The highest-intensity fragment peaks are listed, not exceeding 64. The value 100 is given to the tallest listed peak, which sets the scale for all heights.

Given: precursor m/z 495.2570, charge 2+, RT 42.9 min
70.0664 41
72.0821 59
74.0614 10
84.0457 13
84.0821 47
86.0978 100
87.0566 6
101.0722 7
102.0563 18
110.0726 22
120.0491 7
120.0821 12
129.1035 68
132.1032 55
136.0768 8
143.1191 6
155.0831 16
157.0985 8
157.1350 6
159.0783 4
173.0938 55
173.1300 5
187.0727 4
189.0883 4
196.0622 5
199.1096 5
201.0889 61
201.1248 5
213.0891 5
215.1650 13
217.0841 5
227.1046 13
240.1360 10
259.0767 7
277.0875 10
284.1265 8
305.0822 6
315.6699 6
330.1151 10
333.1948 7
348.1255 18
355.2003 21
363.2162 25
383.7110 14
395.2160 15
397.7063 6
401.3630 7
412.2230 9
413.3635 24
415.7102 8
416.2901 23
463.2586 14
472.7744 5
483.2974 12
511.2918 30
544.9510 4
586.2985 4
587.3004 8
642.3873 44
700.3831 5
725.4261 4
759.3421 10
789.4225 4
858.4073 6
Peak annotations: y1 (132.1032), y4 (416.2901), y6 (642.3873), y7 (789.4225), y7++ (395.2160), b2 (201.0889), b3 (348.1255), b7 (759.3421), b8 (858.4073), y7-CH4SO (725.4261), y7-CH4SO++ (363.2162), b3-CH4SO (284.1265), b3-H2O (330.1151), a2 (173.0938), prec-CH4SO++ (463.2586), int(GV-CO) (129.1035), int(GV) (157.0985), int(PE-CO) (199.1096), int(PE) (227.1046), int(EM(+15.99)-H2O) (259.0767), int(EM(+15.99)) (277.0875), int(PEK) (355.2003), int(PEKG) (412.2230), int(PEKGV) (511.2918), immonium P (70.0664), immonium V (72.0821), immonium E-H2O (84.0457), immonium K-NH3 (84.0821), immonium L/I (86.0978), immonium E (102.0563)
ID: AEM(+15.99)PEKGVL
Match confidence: 99%
Alternative assignments: none
PTMs: oxidation on M3
Chemical formula: C42H72N10O15S
Precursor error: +9.6 ppm
Explained intensity: 74%
Backbone bonds with an ion: 5 of 8
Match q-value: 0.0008
Precursor neutral mass: 988.499 Da
Residues the ladder does not order: A1-E2, P4-E5, K6-G7

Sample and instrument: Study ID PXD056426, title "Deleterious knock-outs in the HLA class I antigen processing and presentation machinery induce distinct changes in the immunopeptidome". Origin (species): Homo sapiens. Sample conditions: strain: HAP1; material: cultured cells; extract: HLA class I immunopeptides (W6/32 immunoprecipitation). No digest: the peptides were measured without adding a protease. The instrument was Q Exactive HF, and the fragmentation method was HCD.